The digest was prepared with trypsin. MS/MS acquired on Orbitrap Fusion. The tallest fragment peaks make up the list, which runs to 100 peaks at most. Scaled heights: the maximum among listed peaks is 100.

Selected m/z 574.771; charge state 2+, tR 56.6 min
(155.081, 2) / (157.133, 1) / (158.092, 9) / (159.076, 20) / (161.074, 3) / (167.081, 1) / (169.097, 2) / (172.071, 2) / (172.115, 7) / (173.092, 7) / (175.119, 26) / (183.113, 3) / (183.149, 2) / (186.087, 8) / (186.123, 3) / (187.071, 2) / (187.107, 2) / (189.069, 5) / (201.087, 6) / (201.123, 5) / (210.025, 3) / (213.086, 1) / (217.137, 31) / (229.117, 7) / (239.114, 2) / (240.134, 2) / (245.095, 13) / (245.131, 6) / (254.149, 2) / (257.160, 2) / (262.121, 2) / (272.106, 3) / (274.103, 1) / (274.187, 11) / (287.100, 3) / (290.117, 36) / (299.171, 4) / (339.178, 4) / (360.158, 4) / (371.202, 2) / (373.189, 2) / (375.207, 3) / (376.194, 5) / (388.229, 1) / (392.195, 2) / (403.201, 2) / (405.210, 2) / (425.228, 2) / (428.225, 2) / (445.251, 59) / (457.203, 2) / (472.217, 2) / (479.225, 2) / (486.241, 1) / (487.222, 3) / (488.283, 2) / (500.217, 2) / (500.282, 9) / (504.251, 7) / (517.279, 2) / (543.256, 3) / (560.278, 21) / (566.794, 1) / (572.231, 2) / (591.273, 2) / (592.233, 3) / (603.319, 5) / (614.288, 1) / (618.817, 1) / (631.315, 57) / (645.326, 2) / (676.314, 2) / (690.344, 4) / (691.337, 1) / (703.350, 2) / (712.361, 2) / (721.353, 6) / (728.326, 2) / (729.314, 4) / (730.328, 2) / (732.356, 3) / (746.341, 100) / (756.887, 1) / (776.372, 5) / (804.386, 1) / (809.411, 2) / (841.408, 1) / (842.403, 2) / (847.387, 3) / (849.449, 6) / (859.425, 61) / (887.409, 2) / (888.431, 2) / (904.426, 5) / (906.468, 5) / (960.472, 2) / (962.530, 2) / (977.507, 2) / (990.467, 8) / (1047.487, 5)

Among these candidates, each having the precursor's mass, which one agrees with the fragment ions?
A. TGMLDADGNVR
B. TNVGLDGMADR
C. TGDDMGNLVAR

A fits best.

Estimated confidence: almost certain
Peaks accounted for:
y_1	175.119
y_2	274.187
y_3	388.229
y_4	445.251
y_5	560.278
y_6	631.315
y_7	746.341
y_8	859.425
y_9	990.467
y_10	1047.487
b_2	159.076
b_3	290.117
b_4	403.201
y_1-NH3	158.092
y_2-NH3	257.160
y_3-NH3	371.202
y_4-NH3	428.225
y_5-NH3	543.256
y_6-NH3	614.288
y_7-H2O	728.326
y_7-NH3	729.314
y_8-H2O	841.408
y_8-NH3	842.403
y_9-NH3^2+	487.222
b_3-H2O	272.106
b_5-H2O	500.217
a_3	262.121
a_4	375.207
internal GM-CO	161.074
internal GN	172.071
internal DA	187.071
internal GM	189.069
internal LD-CO	201.123
internal ML-CO	217.137
internal LD	229.117
internal ML	245.131
internal DGN	287.100
internal MLD	360.158